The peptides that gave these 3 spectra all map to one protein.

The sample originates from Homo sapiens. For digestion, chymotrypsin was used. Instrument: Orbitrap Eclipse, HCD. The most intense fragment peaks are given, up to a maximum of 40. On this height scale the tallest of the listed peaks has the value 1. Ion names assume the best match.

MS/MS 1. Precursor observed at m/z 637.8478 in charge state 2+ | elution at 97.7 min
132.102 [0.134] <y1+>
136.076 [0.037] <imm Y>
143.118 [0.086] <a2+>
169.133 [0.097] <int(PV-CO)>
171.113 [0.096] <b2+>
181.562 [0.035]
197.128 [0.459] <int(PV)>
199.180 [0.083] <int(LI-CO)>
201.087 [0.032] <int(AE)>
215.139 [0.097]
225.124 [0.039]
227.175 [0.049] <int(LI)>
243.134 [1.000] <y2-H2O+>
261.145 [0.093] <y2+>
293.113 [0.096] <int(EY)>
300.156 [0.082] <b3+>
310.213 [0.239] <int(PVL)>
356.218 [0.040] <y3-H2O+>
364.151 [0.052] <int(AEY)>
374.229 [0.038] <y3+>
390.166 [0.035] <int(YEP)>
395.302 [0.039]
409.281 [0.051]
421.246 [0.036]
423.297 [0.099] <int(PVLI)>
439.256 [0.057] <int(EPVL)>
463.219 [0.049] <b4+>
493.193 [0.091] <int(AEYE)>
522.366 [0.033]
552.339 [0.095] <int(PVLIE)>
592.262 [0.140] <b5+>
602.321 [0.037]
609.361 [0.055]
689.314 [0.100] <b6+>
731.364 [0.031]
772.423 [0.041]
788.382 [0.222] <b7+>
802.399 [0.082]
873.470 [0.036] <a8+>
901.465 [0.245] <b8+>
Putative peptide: VAEYEPVLIEI (near certain)

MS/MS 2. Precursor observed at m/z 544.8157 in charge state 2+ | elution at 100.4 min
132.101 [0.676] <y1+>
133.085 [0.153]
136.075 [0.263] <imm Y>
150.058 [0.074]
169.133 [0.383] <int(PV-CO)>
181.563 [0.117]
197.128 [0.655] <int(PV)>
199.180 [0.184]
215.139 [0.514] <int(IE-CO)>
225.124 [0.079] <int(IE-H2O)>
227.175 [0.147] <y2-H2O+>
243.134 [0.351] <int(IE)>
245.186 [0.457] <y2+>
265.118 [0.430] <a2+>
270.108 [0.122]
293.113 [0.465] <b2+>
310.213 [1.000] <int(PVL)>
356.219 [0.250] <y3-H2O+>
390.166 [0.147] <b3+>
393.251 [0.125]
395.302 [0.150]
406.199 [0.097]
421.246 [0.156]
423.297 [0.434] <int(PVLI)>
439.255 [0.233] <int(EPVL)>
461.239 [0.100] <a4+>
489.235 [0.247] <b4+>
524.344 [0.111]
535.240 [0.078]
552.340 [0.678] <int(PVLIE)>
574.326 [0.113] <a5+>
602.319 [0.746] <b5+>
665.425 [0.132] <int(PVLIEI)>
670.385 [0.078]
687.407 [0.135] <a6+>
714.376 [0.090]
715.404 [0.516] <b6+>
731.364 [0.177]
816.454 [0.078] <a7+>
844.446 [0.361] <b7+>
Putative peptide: YEPVLIEIL (near certain)

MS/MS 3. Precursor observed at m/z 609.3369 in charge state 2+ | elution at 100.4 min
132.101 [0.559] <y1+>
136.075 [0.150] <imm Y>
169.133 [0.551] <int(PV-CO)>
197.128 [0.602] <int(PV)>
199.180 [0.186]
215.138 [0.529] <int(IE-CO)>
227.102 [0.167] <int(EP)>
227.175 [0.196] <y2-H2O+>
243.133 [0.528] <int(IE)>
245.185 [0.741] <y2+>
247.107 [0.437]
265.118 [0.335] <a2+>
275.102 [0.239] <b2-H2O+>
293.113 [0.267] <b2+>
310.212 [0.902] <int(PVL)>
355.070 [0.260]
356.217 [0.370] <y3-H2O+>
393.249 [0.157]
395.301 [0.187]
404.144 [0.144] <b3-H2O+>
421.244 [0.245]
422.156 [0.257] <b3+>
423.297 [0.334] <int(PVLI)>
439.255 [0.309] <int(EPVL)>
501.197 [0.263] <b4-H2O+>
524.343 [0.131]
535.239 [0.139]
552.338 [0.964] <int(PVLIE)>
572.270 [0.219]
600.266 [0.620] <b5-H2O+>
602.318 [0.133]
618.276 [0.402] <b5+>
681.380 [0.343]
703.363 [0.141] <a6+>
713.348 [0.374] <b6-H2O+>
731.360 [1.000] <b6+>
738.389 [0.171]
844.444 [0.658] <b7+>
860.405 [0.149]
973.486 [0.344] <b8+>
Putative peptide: EYEPVLIEIL (near certain)

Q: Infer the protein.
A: Prosaposin (PSAP, P07602).

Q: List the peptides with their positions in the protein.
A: VAEYEPVLIEI (455-465), EYEPVLIEIL (457-466), YEPVLIEIL (458-466).

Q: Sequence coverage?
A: 2% (12 of 524 residues).